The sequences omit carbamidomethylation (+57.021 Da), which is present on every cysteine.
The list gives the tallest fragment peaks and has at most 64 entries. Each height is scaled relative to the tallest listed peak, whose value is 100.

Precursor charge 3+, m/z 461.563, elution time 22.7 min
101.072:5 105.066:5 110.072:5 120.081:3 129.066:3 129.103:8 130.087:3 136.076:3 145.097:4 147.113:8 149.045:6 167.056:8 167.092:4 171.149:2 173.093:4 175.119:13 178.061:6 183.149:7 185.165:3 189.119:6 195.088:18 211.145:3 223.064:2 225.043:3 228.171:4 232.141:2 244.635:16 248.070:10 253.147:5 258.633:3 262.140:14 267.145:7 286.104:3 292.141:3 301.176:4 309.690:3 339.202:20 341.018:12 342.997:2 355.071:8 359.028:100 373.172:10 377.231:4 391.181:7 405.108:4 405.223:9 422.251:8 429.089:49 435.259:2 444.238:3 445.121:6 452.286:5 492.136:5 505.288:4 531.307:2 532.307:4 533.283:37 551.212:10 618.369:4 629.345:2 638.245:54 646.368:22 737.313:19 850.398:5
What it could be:
#1 GHPIQIVSCEDK	high, 99%
Modifications: only the fixed ones
Theoretical neutral mass: 1381.6660 Da
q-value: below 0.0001
Protein match: Amino acid ABC transporter (FRAAL3532, Q0RJY5)
Position in protein: 107-118
Observed mass: 1381.667 Da
Residues the ladder does not order: G1-H2
Assigned peaks: 101.072 (Imm-Q), 110.072 (Imm-H), 129.103 (y1-H2O), 130.087 (y1-NH3), 147.113 (y1), 167.092 (a2), 195.088 (b2), 258.633 (b5-NH3 2+), 262.140 (y2), 267.145 (b5 2+), 292.141 (b3), 339.202 (internal-PIQ), 373.172 (y3-H2O), 377.231 (a4), 391.181 (y3), 405.108 (internal-CED), 405.223 (b4), 452.286 (internal-PIQI), 492.136 (internal-SCED), 505.288 (a5), 533.283 (b5), 551.212 (y4), 618.369 (a6), 629.345 (b6-NH3), 638.245 (y5), 646.368 (b6), 737.313 (y6), 850.398 (y7)

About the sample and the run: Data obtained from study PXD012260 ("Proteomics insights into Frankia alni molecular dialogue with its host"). The biological material was derived from Frankia alni ACN14a. Sample conditions: strain: ACN14a. Peptides were generated by digestion with trypsin. What were the spectra measured on? Q Exactive.